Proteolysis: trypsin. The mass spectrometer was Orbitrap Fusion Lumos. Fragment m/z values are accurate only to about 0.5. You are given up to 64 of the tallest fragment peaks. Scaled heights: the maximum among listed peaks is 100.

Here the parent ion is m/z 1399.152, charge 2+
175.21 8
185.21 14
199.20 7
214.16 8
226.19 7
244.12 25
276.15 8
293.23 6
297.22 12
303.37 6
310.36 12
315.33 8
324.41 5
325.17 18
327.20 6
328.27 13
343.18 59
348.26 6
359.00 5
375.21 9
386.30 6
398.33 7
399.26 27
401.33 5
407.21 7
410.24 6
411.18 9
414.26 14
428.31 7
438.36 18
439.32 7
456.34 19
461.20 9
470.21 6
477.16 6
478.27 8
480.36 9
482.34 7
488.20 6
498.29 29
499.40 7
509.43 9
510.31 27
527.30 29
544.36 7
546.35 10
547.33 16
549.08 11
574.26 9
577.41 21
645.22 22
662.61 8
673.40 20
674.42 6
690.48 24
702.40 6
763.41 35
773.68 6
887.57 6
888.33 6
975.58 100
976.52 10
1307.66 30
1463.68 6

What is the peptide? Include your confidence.
ENVIAYPTEAVFGVGC(+57.02)DPDSETAVTR [99%]

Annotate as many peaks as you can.
y1 (175.21), b2-18 (226.19), b2 (244.12), y2 (276.15), a3 (315.33), b3-18 (325.17), b3 (343.18), y3 (375.21), b4-18 (438.36), b4 (456.34), b5-17 (510.31), b5 (527.30), y5 (547.33), b6-17 (673.40), b6-17 M+1 (674.42), b6 (690.48), y7 (763.41), b8 (888.33), y9 (975.58), y9 M+1 (976.52), y12 (1307.66), y14 (1463.68)

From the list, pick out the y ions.
y1, y2, y3, y5, y7, y9, y12 and y14.